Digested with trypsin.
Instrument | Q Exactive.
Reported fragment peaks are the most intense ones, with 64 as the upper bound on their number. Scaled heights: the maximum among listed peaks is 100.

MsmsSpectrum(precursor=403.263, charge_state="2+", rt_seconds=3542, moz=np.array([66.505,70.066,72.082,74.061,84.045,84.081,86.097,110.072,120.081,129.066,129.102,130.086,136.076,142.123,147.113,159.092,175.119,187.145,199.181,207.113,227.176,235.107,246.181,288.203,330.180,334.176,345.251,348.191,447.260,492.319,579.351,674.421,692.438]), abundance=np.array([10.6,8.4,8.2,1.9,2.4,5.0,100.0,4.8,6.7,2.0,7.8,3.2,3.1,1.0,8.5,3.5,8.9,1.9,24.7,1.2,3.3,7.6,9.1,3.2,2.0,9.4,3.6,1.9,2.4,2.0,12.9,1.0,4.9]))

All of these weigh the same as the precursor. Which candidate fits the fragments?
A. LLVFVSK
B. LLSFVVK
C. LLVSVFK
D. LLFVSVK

B, peptide LLSFVVK.

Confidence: 99%
Labelled peaks:
mz,ion
147.113,y1
246.181,y2
345.251,y3
492.319,y4
579.351,y5
692.438,y6
227.176,b2
129.102,y1-H2O
130.086,y1-NH3
674.421,y6-H2O
199.181,a2
207.113,SF-CO internal
235.107,SF internal
330.180,LSF-H2O internal
334.176,SFV internal
348.191,LSF internal
447.260,LSFV internal
72.082,imm(V)
84.081,imm(K-NH3)
86.097,imm(L/I)
120.081,imm(F)